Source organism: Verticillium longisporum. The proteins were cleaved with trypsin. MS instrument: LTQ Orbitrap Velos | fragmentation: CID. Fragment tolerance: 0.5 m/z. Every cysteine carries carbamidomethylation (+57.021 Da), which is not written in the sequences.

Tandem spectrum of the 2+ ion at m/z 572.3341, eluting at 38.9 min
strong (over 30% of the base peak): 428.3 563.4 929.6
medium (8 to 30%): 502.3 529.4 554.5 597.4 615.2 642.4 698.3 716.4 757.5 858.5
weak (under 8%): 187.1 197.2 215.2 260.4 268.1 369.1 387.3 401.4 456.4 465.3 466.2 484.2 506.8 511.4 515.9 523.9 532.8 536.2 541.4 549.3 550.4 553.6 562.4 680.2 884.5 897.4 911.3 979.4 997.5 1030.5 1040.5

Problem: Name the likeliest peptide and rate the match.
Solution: LTATDLTPALK 99%

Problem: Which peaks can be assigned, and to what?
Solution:
a2: 187.1
b2-H2O: 197.2
b2: 215.2
b3-H2O: 268.1
b4-H2O: 369.1
b4: 387.3
y4: 428.3
y9-H2O++: 456.4
y9++: 465.3
b5-H2O: 484.2
b5: 502.3
y5-H2O: 511.4
y10++: 515.9
y5: 529.4
parent-H2O++: 563.4
b6-H2O: 597.4
b6: 615.2
y6: 642.4
b7-H2O: 698.3
b7: 716.4
y7: 757.5
y8: 858.5
b9: 884.5
y9: 929.6
b10: 997.5
y10: 1030.5

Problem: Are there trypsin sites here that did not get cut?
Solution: There are none.